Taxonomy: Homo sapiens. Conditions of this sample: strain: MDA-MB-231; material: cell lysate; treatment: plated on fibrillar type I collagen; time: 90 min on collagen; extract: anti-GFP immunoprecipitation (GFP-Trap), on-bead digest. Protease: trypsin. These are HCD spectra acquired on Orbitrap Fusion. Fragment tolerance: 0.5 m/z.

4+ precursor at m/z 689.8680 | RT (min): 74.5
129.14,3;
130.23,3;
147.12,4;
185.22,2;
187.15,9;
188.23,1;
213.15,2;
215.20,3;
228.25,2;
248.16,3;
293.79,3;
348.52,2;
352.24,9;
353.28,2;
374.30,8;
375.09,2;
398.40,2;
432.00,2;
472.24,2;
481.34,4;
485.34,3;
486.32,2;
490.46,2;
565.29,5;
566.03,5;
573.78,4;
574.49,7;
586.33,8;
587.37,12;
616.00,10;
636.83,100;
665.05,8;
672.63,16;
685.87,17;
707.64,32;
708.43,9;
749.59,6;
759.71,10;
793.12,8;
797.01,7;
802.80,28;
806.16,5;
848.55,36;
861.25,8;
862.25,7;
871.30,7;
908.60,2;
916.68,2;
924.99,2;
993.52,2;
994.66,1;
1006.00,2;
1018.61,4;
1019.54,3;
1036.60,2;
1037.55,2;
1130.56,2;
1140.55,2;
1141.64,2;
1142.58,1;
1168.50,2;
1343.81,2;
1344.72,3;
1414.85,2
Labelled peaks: {"147.12": "y1 +K", "248.16": "y2 +T", "374.30": "y6^2+", "432.00": "y7^2+ +D", "573.78": "y10^2+ +QGV", "707.64": "y13^2+ +PGL", "924.99": "y17^2+", "759.71": "y20^3+ +WLQ", "802.80": "y21^3+ +E", "848.55": "y22^3+ +H", "215.20": "b2 +TL", "352.24": "b3 +H", "587.37": "b9^2+", "616.00": "b10^2+ +G", "672.63": "b11^2+ +I", "749.59": "b13^2+ +PG", "806.16": "b14^2+ +L", "129.14": "y1-18", "187.15": "a2", "353.28": "b3 iso1"}
Assignment: TLHEWLQQHGIPGLQGVDTRELTK (prob. 0.99)
Modified residues: none
Molecular formula: C122H194N36O37
Mass error: +0.8 ppm
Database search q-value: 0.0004
Protein's organism: Homo sapiens
Order not shown by the fragments: T1-L2, W5-Q7, Q8-H9, P12-G13, Q15-V17, T19-L22